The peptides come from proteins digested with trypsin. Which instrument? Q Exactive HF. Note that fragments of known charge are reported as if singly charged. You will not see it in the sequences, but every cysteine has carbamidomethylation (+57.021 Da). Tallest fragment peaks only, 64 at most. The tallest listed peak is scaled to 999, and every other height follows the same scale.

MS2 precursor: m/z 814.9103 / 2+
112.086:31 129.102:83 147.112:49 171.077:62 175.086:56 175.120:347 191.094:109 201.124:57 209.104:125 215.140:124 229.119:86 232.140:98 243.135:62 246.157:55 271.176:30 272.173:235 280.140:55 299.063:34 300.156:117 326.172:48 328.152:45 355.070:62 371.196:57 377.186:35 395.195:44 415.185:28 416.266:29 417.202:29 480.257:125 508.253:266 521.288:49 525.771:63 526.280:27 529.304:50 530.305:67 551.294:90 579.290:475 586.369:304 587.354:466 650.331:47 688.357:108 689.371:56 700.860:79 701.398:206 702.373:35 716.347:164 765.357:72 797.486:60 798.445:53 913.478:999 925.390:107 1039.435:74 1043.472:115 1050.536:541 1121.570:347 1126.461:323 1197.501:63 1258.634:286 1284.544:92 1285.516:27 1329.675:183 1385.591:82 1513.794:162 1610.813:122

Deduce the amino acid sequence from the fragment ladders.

Taking the precursor at m/z 814.9103 with its charge of 2+, we get a neutral mass of 1627.806 Da.

y ions read from the C-terminal end; the starting point is water plus a proton (19.018):
y1 175.120: +156.102 = R
y2 232.140: +57.020 = G
y4 416.266: +184.126 = a gap that may be A + L/I (this step gives no order)
y6 586.369: +170.103 = a gap that may be A + V, or G + L/I (this step gives no order)
y7 701.398: +115.029 = D
y9 913.478: +212.080 = a gap that may be D + P (this step gives no order)
y10 1050.536: +137.058 = H
y11 1121.570: +71.034 = A
y12 1258.634: +137.064 = H
y13 1329.675: +71.041 = A
y15 1513.794: +184.119 = a gap that may be A + L/I (this step gives no order)
MH+ - last y ion: 115.02 = D

b series, N-terminal end first, starting from the mass of a proton (1.007):
b2 229.119: +228.112 = a gap that may be D + L/I, or E + V, or M + P (this step gives no order)
b3 300.156: +71.037 = A
b4 371.196: +71.040 = A
b5 508.253: +137.057 = H
b6 579.290: +71.037 = A
b7 716.347: +137.057 = H
b(n) 1043.472: +327.125 = unidentified residues

b 229.119 plus y 1513.794 differs from the neutral mass plus two protons by 113.09 = L/I

That gives DLAAHAH(212.080 Da)D(170.103 Da)(184.126 Da)GR; these steps do not settle the rest. Mass does not tell L from I, so L stands for either.

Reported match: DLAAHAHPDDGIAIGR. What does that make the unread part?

212.080 Da is PD, whose residues add up to 212.080.
170.103 Da is GI, whose residues add up to 170.106.
184.126 Da is AI, whose residues add up to 184.121.
Peptide mass: 1627.807 Da (calculated).

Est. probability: 0.99
Assigned peaks: 175.120 is y(1), 232.140 is y(2), 416.266 is y(4), 586.369 is y(6), 701.398 is y(7), 913.478 is y(9), 1050.536 is y(10), 525.771 is y(10) 2+, 1121.570 is y(11), 1258.634 is y(12), 1329.675 is y(13), 700.860 is y(14) 2+, 1513.794 is y(15), 229.119 is b(2), 300.156 is b(3), 371.196 is b(4), 508.253 is b(5), 579.290 is b(6), 716.347 is b(7), 1043.472 is b(10), 201.124 is a(2), 480.257 is a(5), 551.294 is a(6), 688.357 is a(7), 209.104 is internal-AH, 280.140 is internal-AAH, 417.202 is internal-AHAH, 112.086 is immonium R-NH3